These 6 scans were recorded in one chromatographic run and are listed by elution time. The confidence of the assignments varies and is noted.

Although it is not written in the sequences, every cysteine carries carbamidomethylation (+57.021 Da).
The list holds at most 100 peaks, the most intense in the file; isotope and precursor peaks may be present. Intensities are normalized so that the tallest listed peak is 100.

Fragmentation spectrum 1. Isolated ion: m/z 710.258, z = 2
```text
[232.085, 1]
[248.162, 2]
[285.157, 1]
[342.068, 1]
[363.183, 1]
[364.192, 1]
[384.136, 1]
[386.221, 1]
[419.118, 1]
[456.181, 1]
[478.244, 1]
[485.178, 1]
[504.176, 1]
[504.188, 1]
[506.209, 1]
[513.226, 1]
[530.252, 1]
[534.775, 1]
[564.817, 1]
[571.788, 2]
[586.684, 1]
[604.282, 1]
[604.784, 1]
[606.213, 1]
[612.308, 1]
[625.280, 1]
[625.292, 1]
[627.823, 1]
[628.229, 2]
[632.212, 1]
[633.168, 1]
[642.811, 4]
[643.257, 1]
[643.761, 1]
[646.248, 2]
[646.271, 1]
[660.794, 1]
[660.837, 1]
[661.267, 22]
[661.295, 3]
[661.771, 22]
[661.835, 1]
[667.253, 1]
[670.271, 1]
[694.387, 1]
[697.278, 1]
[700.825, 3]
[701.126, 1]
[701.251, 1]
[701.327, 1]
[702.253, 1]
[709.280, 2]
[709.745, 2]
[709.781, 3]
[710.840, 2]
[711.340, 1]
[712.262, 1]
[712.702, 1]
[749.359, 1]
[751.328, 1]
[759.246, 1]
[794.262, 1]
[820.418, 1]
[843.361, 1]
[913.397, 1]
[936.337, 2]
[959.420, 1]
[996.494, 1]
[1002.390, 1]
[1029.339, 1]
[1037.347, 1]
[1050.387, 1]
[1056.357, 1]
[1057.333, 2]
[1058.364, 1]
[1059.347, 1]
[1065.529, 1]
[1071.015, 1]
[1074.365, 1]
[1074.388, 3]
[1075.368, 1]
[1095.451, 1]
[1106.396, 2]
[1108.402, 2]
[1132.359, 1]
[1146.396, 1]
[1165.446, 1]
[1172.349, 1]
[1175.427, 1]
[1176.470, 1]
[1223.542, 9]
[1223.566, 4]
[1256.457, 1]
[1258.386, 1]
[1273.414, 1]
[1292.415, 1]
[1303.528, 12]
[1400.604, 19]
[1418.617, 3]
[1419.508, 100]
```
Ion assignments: 248.162 -> y2 +TK, 363.183 -> y3 +D, 625.280 -> y5 +DF, 936.337 -> y8 +SGS[Phospho], 628.229 -> b6, 1057.333 -> b9 +S[Phospho]DF, 1172.349 -> b10 +D, 586.684 -> b10^2+, 1273.414 -> b11 +T, 751.328 -> y7-H3PO4, 1106.396 -> y10-H3PO4, 285.157 -> b3-H3PO4, 530.252 -> b6-H3PO4, 1074.388 -> b10-H3PO4, 1175.427 -> b11-H3PO4, 661.267 -> precursor-H3PO4^2+, 701.251 -> precursor-H2O^2+, 1419.508 -> precursor, 661.771 -> precursor-H3PO4^2+ isotope
Leading candidate: KSS[Phospho]TSGS[Phospho]DFDTK
Confidence in the match: possible
Also possible: KS[Phospho]STSGS[Phospho]DFDTK, unlikely; KSST[Phospho]SGS[Phospho]DFDTK, unlikely; KSS[Phospho]TS[Phospho]GSDFDTK, unlikely
Localization is not certain.

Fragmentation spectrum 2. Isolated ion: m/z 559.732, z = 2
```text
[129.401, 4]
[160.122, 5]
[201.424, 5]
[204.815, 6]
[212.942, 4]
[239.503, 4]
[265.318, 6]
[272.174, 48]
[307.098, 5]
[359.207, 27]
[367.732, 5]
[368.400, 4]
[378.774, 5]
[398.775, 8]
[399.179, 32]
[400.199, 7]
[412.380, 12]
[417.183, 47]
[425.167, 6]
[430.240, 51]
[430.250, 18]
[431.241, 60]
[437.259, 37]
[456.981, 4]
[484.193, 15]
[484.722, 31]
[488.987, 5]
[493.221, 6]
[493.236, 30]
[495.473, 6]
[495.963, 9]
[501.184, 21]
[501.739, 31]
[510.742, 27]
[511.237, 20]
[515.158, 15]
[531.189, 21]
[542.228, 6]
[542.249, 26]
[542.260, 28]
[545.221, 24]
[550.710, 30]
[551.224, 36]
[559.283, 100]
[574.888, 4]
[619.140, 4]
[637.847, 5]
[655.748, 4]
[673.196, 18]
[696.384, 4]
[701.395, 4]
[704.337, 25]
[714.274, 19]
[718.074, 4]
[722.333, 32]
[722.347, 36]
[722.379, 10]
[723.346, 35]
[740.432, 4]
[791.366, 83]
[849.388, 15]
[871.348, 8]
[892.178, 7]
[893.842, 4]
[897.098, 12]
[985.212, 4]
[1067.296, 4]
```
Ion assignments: 272.174 -> y2 +PR, 359.207 -> y3 +S, 430.240 -> y4 +A, 722.347 -> y6 +YE, 542.260 -> y5-NH3, 704.337 -> y6-H2O, 791.366 -> y7-H3PO4, 871.348 -> y7-H2O, 510.742 -> precursor-H3PO4^2+, 551.224 -> precursor-NH3^2+
Leading candidate: QTS[Phospho]YEASPR
Confidence in the match: likely
Also possible: QT[Phospho]SYEASPR, unlikely
Localization is not certain.

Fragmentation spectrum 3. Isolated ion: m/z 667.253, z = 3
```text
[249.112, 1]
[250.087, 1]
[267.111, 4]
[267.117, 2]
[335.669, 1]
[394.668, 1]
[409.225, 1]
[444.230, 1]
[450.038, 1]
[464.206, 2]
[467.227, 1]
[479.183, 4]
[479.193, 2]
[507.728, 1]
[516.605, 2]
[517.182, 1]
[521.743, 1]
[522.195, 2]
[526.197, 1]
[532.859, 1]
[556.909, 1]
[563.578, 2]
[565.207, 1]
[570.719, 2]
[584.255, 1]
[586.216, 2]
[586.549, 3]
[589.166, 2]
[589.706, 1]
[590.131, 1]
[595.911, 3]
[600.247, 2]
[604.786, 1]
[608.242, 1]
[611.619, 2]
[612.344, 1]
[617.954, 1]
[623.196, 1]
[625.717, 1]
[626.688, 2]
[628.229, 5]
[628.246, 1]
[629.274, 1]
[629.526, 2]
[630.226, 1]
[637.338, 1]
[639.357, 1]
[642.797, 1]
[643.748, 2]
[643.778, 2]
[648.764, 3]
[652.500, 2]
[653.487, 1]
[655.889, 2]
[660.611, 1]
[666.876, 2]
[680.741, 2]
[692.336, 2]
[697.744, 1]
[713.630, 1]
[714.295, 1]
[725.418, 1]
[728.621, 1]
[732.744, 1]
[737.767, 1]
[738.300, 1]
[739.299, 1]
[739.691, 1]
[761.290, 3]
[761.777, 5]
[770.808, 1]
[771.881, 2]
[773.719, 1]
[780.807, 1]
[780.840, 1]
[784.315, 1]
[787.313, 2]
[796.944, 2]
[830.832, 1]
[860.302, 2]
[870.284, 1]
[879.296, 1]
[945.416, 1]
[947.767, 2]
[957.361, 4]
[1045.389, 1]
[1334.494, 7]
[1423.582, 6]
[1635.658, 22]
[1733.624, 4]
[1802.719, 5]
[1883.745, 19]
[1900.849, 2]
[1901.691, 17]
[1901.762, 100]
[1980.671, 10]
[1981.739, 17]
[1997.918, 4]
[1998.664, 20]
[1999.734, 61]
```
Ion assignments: 860.302 -> y6, 957.361 -> y7 +P, 479.183 -> y7^2+, 761.290 -> y12^2+, 1733.624 -> y14 +PD, 267.111 -> b2 +EH, 479.193 -> b4 +PD, 522.195 -> b9^2+, 570.719 -> b10^2+ +P, 1423.582 -> y12-H3PO4, 1635.658 -> y14-H3PO4, 945.416 -> b9-H3PO4, 521.743 -> b10-H3PO4^2+, 870.284 -> b14-NH3^2+, 1999.734 -> precursor
Leading candidate: EHPDPGS[Phospho]KDPEEDY[Phospho]PK
Confidence in the match: probable
PTMs: phosphorylation on S7 and phosphorylation on Y14
Calculated monoisotopic mass: 1998.7285 Da
Residues whose order the peaks leave open: E1-H2, P3-D4, P5-D9, E11-K16

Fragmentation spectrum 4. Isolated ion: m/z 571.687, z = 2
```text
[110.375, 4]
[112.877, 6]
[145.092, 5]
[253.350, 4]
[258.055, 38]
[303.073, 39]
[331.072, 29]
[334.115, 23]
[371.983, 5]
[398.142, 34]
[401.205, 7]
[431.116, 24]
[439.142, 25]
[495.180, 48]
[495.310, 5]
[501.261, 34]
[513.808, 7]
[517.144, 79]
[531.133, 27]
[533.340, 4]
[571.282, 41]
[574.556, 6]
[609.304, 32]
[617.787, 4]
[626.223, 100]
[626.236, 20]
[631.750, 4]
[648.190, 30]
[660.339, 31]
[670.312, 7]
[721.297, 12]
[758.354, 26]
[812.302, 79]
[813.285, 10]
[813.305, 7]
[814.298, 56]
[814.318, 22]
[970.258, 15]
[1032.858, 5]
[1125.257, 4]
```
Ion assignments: 495.180 -> y3 +CCR, 626.223 -> y4 +M, 812.302 -> y5 +W, 331.072 -> b2 +SY[Phospho], 517.144 -> b3 +W, 648.190 -> b4 +M, 398.142 -> y5-NH3^2+, 303.073 -> a2, 813.305 -> y5 isotope
Leading candidate: SY[Phospho]WMCCR
Confidence in the match: probable
PTMs: phosphorylation on Y2
Calculated monoisotopic mass: 1141.3545 Da
Residues whose order the peaks leave open: S1-Y2, C5-R7

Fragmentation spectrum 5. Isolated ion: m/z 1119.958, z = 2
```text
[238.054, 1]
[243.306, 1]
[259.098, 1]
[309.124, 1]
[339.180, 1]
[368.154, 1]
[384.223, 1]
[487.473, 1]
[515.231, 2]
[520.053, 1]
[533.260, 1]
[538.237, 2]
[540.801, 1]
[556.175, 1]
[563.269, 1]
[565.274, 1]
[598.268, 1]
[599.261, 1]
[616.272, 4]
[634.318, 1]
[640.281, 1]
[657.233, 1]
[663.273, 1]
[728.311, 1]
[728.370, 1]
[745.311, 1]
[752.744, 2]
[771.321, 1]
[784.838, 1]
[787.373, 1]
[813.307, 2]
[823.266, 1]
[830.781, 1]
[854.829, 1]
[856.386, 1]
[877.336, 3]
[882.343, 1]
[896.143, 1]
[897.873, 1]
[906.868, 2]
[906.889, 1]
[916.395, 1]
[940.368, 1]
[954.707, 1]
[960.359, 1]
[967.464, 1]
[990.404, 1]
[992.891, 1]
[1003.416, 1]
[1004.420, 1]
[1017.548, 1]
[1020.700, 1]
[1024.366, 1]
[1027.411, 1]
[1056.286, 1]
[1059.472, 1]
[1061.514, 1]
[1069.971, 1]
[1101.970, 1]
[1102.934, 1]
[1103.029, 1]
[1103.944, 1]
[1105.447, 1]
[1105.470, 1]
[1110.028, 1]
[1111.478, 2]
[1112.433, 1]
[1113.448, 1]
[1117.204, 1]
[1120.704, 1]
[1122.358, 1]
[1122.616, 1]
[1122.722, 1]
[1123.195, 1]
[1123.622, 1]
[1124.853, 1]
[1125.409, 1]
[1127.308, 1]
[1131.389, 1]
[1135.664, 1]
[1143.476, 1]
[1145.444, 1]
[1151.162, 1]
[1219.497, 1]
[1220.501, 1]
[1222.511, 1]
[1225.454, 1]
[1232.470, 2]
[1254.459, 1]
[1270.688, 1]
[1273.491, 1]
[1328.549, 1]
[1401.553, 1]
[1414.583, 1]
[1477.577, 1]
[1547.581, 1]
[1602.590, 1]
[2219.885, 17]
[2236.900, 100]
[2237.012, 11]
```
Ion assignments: 563.269 -> y5, 877.336 -> y7 +Y[Phospho]A, 990.404 -> y8 +L, 1219.497 -> y10 +DN, 1477.577 -> y12 +EE, 368.154 -> b3-NH3, 515.231 -> b4-NH3, 616.272 -> b5-NH3, 745.311 -> b6-NH3, 1003.416 -> b8-NH3, 1232.470 -> b10-NH3, 1004.420 -> b8-NH3 isotope, 1220.501 -> y10 isotope
Leading candidate: QQQFTEEEDNLY[Phospho]AEASEK
Confidence in the match: possible
Also possible: QQQFTEEEDNLYAEAS[Phospho]EK, unlikely
Localization is not certain.

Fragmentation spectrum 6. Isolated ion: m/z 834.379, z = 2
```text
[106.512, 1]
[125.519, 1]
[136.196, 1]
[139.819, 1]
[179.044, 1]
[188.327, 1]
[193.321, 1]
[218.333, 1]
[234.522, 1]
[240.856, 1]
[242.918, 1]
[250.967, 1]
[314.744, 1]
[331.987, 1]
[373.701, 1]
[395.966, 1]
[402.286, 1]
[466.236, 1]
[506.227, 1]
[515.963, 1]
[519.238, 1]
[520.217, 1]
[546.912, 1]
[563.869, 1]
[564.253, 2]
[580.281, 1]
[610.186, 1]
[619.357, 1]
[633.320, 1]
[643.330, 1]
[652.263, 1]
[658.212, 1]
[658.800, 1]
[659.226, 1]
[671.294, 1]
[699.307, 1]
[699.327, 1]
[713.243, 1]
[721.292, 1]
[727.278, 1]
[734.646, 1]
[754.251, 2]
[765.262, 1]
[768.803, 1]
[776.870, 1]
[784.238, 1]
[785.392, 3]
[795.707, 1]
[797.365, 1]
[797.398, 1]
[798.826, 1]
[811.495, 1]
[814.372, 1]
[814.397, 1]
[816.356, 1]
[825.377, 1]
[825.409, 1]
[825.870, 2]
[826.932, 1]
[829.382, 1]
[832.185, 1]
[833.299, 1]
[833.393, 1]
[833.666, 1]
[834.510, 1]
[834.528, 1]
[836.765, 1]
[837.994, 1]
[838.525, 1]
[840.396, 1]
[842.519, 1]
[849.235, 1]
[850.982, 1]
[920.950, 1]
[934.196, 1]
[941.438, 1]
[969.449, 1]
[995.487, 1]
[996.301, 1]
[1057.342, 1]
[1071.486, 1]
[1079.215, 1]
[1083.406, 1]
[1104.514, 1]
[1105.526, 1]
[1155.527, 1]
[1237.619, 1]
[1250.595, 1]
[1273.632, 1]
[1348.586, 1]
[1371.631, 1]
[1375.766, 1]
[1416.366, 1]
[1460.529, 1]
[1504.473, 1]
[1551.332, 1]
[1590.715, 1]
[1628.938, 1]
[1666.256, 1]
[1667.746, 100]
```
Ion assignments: 619.357 -> y5, 1104.514 -> y8 +Y[Phospho]IE, 1348.586 -> y10 +ED, 785.392 -> precursor-H3PO4^2+, 825.377 -> precursor-H2O^2+, 825.870 -> precursor-NH3^2+, 1667.746 -> precursor, 1105.526 -> y8 isotope
Leading candidate: YREDY[Phospho]IEPALYR
Confidence in the match: possible
Also possible: YREDYIEPALY[Phospho]R, unlikely
Localization is not certain.

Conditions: Species: Homo sapiens. Recorded for this sample: strain: HEK293T; material: cell lysate; extract: TiO2 phosphopeptide enrichment. For digestion, trypsin was used.